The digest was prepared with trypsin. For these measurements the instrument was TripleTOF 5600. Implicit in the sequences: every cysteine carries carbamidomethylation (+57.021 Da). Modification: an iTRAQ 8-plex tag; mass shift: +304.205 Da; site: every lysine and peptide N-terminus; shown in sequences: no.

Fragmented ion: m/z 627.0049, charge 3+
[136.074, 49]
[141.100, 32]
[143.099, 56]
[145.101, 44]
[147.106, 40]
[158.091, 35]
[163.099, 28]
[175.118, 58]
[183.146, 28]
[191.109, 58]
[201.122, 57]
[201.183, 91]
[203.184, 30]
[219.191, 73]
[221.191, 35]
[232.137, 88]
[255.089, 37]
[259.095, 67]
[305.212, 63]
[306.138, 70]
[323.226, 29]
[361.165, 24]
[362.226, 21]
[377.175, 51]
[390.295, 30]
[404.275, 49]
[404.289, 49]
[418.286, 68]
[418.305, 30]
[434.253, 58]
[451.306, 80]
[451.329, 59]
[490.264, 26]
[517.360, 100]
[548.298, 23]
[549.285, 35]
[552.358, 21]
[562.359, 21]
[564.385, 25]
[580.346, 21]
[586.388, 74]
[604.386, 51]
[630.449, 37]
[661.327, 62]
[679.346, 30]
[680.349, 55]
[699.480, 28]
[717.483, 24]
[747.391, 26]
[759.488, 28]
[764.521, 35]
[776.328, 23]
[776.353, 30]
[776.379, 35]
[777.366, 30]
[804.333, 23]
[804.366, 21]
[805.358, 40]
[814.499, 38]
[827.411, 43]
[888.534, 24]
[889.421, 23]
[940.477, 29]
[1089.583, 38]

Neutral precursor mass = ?
1877.993 Da, from (m/z − 1.00728) × 3.

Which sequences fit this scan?
  LVSIASDIN(+0.98)GSLGDGR	very high

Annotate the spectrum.
- 175.12: y1+
- 232.14: y2+
- 661.33: y7+
- 776.35: y8+
- 889.42: y9+
- 418.29: b1+
- 517.36: b2+
- 604.39: b3+
- 717.48: b4+
- 158.09: y1-NH3+
- 586.39: b3-H2O+
- 699.48: b4-H2O+
- 390.30: a1+
- 305.21: cleaved tag

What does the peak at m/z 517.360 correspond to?
That peak, m/z 517.360, is b2+: the first 2 residues (LV), charge 1+.